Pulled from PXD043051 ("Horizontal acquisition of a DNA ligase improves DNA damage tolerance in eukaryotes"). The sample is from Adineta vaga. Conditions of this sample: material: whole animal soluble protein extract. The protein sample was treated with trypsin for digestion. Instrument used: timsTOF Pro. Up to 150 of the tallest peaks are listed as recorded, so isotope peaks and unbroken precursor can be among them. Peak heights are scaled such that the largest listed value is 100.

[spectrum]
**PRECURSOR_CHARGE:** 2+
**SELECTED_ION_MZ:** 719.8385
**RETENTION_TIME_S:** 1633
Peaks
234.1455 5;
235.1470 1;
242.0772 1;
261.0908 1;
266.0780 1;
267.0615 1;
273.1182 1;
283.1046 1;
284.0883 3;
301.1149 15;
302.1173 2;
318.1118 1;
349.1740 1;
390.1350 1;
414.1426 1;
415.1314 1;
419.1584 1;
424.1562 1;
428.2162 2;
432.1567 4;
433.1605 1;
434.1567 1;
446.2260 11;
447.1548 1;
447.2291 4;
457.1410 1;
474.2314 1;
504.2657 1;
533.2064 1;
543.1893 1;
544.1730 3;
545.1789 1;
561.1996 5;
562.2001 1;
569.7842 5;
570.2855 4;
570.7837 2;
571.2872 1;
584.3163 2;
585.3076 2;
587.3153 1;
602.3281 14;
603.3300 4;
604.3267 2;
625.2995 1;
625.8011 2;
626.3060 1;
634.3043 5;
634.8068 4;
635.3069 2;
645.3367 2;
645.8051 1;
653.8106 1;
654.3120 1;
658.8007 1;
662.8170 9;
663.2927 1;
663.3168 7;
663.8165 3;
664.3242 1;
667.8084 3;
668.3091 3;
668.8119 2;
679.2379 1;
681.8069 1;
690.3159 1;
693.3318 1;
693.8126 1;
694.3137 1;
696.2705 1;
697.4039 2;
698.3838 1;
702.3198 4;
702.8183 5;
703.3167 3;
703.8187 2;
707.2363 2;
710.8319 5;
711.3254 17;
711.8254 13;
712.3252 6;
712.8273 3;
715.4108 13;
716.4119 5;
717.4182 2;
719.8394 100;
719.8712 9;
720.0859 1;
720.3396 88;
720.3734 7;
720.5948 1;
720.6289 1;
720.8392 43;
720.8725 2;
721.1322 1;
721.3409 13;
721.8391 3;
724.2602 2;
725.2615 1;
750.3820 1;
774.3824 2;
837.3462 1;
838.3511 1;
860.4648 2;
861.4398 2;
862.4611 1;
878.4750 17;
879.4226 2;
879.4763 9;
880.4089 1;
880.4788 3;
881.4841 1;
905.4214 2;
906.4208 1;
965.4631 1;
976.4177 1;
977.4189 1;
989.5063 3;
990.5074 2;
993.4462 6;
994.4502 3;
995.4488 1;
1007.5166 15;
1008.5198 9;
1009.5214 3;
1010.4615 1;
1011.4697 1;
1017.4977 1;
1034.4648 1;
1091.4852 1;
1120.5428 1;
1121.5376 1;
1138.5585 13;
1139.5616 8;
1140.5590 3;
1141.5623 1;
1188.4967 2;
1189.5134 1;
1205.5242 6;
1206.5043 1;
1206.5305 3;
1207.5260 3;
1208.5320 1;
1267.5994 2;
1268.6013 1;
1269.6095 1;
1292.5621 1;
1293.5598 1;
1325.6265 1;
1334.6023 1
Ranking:
1. NGEMEYLRPDSK [confident]
PTMs: none | Chemical formula: C60H95N17O22S | Bond coverage: 11 of 11 | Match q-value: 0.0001 | Measured neutral mass: 1437.662 Da | Residues whose order the peaks leave open: none
What each peak is:
  234.1455 y2+
  349.1740 y3+
  446.2260 y4+
  602.3281 y5+
  715.4108 y6+
  878.4750 y7+
  1007.5166 y8+
  504.2657 y8++
  1138.5585 y9+
  569.7842 y9++
  1267.5994 y10+
  634.3043 y10++
  662.8170 y11++
  301.1149 b3+
  432.1567 b4+
  561.1996 b5+
  724.2602 b6+
  837.3462 b7+
  993.4462 b8+
  1205.5242 b10+
  1292.5621 b11+
  428.2162 y4-H2O+
  584.3163 y5-H2O+
  585.3076 y5-NH3+
  697.4039 y6-H2O+
  698.3838 y6-NH3+
  860.4648 y7-H2O+
  861.4398 y7-NH3+
  989.5063 y8-H2O+
  1120.5428 y9-H2O+
  625.2995 y10-H2O++
  653.8106 y11-H2O++
  283.1046 b3-H2O+
  284.0883 b3-NH3+
  414.1426 b4-H2O+
  415.1314 b4-NH3+
  543.1893 b5-H2O+
  544.1730 b5-NH3+
  707.2363 b6-NH3+
  976.4177 b8-NH3+
  1188.4967 b10-NH3+
  273.1182 a3+
  533.2064 a5+
  696.2705 a6+
  710.8319 precursor-H2O++
  711.3254 precursor-NH3++
  719.8394 precursor++
  261.0908 internal EM
  318.1118 internal GEM
  390.1350 internal EME
  424.1562 internal MEY
  447.1548 internal GEME
  235.1470 y2+ isotope
  302.1173 b3+ isotope
  433.1605 b4+ isotope
  447.2291 y4+ isotope
  545.1789 b5-NH3+ isotope
  562.2001 b5+ isotope
  570.2855 y9++ isotope
  570.7837 y9++ 2nd isotope
  571.2872 y9++ 3rd isotope
  603.3300 y5+ isotope
  625.8011 y10-H2O++ isotope
  626.3060 y10-H2O++ 2nd isotope
  634.8068 y10++ isotope
  635.3069 y10++ 2nd isotope
  654.3120 y11-H2O++ isotope
  663.3168 y11++ isotope
  663.8165 y11++ 2nd isotope
  664.3242 y11++ 3rd isotope
  711.8254 precursor-NH3++ isotope
  712.3252 precursor-NH3++ 2nd isotope
  712.8273 precursor-NH3++ 3rd isotope
  716.4119 y6+ isotope
  717.4182 y6+ 2nd isotope
  720.3396 precursor++ isotope
  725.2615 b6+ isotope
  838.3511 b7+ isotope
  879.4763 y7+ isotope
  880.4788 y7+ 2nd isotope
  881.4841 y7+ 3rd isotope
  977.4189 b8-NH3+ isotope
  990.5074 y8-H2O+ isotope
  994.4502 b8+ isotope
  995.4488 b8+ 2nd isotope
  1008.5198 y8+ isotope
  1009.5214 y8+ 2nd isotope
  1121.5376 y9-H2O+ isotope
  1139.5616 y9+ isotope
  1140.5590 y9+ 2nd isotope
  1141.5623 y9+ 3rd isotope
  1206.5305 b10+ isotope
  1207.5260 b10+ 2nd isotope
  1208.5320 b10+ 3rd isotope
  1268.6013 y10+ isotope
  1269.6095 y10+ 2nd isotope
  1293.5598 b11+ isotope